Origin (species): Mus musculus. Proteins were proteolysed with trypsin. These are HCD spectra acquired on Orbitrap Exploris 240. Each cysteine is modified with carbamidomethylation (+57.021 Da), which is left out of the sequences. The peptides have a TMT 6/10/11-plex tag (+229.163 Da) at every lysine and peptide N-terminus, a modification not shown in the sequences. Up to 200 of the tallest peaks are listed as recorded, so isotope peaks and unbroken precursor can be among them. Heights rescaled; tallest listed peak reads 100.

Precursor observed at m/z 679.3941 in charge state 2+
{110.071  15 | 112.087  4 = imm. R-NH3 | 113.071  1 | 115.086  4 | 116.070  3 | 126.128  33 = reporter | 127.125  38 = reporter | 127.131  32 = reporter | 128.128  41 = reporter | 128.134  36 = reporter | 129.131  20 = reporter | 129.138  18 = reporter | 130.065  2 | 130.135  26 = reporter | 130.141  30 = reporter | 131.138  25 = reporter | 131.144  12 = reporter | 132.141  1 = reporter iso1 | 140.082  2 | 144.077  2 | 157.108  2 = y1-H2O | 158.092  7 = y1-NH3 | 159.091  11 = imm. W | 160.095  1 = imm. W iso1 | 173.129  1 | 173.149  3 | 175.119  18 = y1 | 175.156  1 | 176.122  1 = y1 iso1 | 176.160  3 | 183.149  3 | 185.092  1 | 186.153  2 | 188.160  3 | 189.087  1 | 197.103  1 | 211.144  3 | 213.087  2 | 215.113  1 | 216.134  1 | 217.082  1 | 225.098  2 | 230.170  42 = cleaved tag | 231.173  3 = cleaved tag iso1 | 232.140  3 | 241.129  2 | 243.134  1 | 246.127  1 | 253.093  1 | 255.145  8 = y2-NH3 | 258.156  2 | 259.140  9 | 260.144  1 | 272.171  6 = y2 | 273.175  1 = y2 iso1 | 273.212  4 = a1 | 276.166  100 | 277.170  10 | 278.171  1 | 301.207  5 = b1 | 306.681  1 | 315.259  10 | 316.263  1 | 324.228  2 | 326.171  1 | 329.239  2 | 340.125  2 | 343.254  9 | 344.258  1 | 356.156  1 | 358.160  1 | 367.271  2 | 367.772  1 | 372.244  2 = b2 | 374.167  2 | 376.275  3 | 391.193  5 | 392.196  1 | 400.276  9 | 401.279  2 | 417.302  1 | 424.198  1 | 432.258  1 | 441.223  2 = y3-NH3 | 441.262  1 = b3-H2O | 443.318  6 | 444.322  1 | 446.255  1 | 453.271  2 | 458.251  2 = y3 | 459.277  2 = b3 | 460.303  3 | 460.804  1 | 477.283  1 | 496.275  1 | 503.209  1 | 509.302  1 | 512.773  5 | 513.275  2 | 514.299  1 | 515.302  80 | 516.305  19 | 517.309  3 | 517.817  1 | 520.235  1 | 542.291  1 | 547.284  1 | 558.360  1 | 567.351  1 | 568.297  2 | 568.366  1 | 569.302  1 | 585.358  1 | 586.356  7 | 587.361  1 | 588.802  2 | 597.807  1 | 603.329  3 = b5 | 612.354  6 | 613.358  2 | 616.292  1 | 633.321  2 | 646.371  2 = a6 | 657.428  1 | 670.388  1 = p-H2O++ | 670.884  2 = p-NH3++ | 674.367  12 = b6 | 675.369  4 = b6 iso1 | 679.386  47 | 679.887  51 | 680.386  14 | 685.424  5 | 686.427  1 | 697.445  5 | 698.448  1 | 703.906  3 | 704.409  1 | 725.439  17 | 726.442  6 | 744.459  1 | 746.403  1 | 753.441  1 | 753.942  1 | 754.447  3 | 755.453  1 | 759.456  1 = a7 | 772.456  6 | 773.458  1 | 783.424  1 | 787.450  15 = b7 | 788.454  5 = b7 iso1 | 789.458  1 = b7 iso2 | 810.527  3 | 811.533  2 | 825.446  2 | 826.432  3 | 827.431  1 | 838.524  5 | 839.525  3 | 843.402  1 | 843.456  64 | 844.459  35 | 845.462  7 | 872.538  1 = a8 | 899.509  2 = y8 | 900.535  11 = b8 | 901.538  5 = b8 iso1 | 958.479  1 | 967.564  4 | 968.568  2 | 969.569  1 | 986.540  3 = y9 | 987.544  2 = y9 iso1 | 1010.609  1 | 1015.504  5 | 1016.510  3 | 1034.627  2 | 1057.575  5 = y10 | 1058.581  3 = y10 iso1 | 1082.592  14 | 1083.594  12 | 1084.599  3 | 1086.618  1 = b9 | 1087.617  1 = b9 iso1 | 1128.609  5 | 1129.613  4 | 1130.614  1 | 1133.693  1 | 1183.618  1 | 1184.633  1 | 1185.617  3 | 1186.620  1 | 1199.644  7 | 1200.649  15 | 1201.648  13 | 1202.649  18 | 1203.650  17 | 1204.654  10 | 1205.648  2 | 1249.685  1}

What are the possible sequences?
AASGSALLWPR, confident
Likely co-fragmented peptide: LGDPLLEDTR/2 at m/z 679.38, with y2 276.17, y3 391.19, b2 400.28, b3 515.30, y4 520.24, b4 612.35, y5 633.32, b5 725.44, y6 746.40, b6 838.52, y7 843.46, y8 958.48, b7 967.56, y9 1015.50, b8 1082.59